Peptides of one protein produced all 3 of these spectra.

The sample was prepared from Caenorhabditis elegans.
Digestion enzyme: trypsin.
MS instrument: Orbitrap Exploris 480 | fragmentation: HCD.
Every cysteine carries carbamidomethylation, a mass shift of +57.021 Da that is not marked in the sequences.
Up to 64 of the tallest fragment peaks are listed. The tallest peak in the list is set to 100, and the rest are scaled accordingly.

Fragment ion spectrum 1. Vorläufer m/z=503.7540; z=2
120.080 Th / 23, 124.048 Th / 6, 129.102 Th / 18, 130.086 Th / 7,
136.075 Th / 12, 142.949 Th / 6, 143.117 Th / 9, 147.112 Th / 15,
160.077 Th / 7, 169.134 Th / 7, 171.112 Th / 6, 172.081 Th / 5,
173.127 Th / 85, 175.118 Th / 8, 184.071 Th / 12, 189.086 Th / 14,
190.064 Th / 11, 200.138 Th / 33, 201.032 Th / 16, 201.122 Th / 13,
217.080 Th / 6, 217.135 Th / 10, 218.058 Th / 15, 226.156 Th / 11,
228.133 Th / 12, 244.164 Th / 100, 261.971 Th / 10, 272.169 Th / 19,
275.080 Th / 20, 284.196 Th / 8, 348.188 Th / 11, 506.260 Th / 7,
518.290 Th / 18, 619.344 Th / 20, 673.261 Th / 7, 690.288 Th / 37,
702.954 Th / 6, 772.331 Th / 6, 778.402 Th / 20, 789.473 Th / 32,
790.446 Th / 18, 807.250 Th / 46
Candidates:
#1 GCGLLFDPK (secure, 99%)
Identified fragments: imm F at 120.080 | y1-H2O at 129.102 | y1-NH3 at 130.086 | y1 at 147.112 | a2 at 190.064 | b2 at 218.058 | y2-H2O at 226.156 | y2 at 244.164 | b3 at 275.080 | internal-GLL at 284.196 | y4 at 506.260 | y5 at 619.344

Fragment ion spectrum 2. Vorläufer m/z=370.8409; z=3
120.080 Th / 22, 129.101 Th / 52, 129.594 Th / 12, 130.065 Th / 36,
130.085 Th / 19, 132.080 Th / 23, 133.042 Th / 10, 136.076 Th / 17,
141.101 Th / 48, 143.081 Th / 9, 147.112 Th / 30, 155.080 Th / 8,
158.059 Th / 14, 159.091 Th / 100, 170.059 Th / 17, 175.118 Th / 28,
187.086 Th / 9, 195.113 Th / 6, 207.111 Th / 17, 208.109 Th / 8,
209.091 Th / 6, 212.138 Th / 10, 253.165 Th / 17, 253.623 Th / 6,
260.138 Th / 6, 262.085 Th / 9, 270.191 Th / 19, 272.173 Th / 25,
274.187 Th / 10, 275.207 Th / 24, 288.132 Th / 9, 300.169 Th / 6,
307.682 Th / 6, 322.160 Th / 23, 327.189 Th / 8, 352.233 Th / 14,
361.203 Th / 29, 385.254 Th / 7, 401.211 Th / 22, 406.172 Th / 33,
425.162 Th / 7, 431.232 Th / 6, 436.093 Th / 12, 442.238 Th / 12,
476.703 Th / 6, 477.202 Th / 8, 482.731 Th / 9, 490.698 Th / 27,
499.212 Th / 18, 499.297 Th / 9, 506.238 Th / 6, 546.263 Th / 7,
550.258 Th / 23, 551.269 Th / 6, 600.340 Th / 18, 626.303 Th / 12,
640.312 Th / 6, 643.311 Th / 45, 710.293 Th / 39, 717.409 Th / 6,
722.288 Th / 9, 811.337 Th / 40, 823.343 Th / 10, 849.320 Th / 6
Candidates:
#1 IWTCCDKK (secure, 99%)
Identified fragments: y1-H2O at 129.101 | y2-NH3++ at 129.594 | y1-NH3 at 130.085 | imm C(cam) at 133.042 | y1 at 147.112 | imm W at 159.091 | a2 at 272.173 | y2 at 275.207 | b2 at 300.169 | b3 at 401.211 | y6++ at 406.172 | internal-CCD at 436.093 | y7-NH3++ at 490.698 | y7++ at 499.212 | y4 at 550.258 | y5 at 710.293 | y6 at 811.337

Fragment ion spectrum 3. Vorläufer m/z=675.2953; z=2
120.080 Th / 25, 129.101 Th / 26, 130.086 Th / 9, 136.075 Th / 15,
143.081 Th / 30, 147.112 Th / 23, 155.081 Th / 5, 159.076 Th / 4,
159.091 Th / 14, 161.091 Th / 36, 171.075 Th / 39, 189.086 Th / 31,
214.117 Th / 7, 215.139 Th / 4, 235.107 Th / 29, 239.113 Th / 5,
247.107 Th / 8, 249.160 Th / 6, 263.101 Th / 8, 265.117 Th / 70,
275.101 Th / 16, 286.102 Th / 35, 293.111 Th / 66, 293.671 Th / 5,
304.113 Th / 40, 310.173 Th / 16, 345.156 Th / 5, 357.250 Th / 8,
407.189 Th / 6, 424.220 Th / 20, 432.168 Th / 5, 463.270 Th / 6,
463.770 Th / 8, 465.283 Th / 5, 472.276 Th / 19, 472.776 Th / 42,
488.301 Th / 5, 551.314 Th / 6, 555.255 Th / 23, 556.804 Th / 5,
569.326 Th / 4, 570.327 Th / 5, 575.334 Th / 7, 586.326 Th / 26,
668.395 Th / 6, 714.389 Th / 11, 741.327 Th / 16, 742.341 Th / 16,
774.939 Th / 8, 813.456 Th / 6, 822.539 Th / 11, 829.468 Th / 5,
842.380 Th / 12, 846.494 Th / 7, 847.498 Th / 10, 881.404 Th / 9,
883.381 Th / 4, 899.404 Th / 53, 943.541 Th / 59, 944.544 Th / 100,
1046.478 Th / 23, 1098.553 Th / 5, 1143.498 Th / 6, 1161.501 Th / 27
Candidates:
#1 STDFGTWMNYK (secure, 99%)
Identified fragments: imm F at 120.080 | y1-H2O at 129.101 | y1-NH3 at 130.086 | imm Y at 136.075 | y1 at 147.112 | internal-GT at 159.076 | imm W at 159.091 | a2 at 161.091 | b2-H2O at 171.075 | b2 at 189.086 | internal-DF-CO at 235.107 | internal-DF at 263.101 | b3-H2O at 286.102 | b3 at 304.113 | y2 at 310.173 | internal-GTW at 345.156 | y3-NH3 at 407.189 | y3 at 424.220 | internal-WMN at 432.168 | y4 at 555.255 | y5 at 741.327 | y6 at 842.380 | y7-H2O at 881.404 | y7 at 899.404 | y8 at 1046.478 | y9-H2O at 1143.498 | y9 at 1161.501

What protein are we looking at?
Cysteine and histidine-rich domain-containing protein 1 (chp-1, G5EEI8).

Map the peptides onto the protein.
GCGLLFDPK (13-21), IWTCCDKK (43-50), STDFGTWMNYK (51-61).

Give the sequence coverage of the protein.
They cover 9% of the protein, 28 of its 321 residues.